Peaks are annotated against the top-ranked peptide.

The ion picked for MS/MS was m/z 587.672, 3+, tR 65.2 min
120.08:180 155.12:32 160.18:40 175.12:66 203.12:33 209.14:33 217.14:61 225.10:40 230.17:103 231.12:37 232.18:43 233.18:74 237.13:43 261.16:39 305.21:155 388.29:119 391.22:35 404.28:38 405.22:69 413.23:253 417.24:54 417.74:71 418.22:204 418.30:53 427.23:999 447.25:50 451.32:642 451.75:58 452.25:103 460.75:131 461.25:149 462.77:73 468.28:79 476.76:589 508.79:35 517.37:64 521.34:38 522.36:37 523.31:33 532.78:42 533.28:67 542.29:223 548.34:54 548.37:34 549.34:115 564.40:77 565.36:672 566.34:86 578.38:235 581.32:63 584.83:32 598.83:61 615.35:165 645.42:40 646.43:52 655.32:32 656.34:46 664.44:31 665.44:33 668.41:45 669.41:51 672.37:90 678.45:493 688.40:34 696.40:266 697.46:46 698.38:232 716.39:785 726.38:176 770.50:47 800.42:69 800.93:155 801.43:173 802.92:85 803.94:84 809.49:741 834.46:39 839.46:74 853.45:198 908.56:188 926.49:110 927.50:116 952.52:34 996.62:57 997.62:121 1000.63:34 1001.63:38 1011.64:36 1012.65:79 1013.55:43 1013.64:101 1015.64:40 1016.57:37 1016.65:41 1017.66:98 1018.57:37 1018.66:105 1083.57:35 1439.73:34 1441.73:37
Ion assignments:
451.32  y1
565.36  y2
678.45  y3
809.49  y4
908.56  y5
523.31  y6 2+
468.28  b1
615.35  b2
716.39  b3
853.45  b4
427.23  b4 2+
952.52  b5
476.76  b5 2+
1083.57  b6
542.29  b6 2+
598.83  b7 2+
548.34  y2-NH3
698.38  b3-H2O
418.22  b4-H2O 2+
533.28  b6-H2O 2+
688.40  a3
203.12  internal VM-CO
209.14  internal HV-CO
231.12  internal VM
237.13  internal HV
120.08  F immonium
305.21  whole tag
Best candidate: (tmtpro)-YFTHVMINK(tmtpro)
Match confidence: very strong
Other contenders: none
Formula: C70[13C]14H131N15[15N]4O19S; Protein: Intermembrane lipid transfer protein VPS13A (Vps13a, Q5H8C4); Location: 3067-3075; Species: Mus musculus; Precursor neutral mass: 1759.994 Da

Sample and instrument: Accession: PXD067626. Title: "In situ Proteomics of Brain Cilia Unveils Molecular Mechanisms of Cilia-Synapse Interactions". This one is from Mus musculus. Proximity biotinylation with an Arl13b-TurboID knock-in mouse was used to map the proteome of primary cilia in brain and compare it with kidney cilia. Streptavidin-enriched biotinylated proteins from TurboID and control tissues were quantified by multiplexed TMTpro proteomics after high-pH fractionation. Sample conditions: extract: streptavidin-enriched biotinylated proteins; fraction: fraction 11. Proteins were digested with trypsin. Peptide fragmentation: HCD.